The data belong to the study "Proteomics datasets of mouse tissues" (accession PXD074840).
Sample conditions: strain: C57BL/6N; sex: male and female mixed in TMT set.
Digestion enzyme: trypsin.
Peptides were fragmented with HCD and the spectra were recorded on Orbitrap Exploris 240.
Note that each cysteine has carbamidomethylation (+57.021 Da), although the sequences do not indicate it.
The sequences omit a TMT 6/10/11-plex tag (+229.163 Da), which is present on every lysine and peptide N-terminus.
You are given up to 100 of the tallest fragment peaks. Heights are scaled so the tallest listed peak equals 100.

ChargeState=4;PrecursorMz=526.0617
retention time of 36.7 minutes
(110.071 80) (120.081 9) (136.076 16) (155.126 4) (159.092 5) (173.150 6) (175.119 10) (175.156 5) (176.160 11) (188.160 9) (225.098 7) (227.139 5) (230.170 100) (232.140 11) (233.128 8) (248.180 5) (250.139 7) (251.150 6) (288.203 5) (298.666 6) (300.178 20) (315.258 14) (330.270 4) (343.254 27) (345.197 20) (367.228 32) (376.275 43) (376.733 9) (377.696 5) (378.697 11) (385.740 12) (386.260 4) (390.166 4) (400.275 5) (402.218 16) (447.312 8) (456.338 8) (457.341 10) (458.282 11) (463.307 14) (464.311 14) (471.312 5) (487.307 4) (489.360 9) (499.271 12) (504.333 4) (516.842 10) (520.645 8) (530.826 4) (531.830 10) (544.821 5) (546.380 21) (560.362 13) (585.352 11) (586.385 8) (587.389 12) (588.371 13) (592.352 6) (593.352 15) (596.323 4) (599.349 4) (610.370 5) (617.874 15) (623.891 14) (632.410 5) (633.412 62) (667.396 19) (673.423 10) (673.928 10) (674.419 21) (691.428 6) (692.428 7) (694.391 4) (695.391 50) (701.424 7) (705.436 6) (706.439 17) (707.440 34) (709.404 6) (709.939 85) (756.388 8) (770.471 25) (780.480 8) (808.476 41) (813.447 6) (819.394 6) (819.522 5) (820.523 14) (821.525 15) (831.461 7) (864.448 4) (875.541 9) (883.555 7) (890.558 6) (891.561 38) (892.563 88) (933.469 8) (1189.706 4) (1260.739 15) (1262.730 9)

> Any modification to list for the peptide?
Modifications to report: none.

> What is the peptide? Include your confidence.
{"HPYEVAIKEEAK": "99%"}

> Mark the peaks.
110.071: imm. H, 136.076: imm. Y, 230.170: tag ion, 367.228: b1, 376.275: y1, 378.697: b4²⁺, 447.312: y2, 531.830: y5²⁺, 588.371: y6²⁺, 599.349: a3, 623.891: y7²⁺, 673.423: y8²⁺, 673.928: y8²⁺ 13C, 756.388: b4

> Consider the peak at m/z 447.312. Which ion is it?
What appears at m/z 447.312 is y2, namely the last 2 residues (AK), charge 1+.

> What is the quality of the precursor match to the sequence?
Calc. m/z 526.0620, error -0.5 ppm.

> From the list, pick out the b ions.
b1 and b4.

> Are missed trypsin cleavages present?
Count: 1. Location: after K8.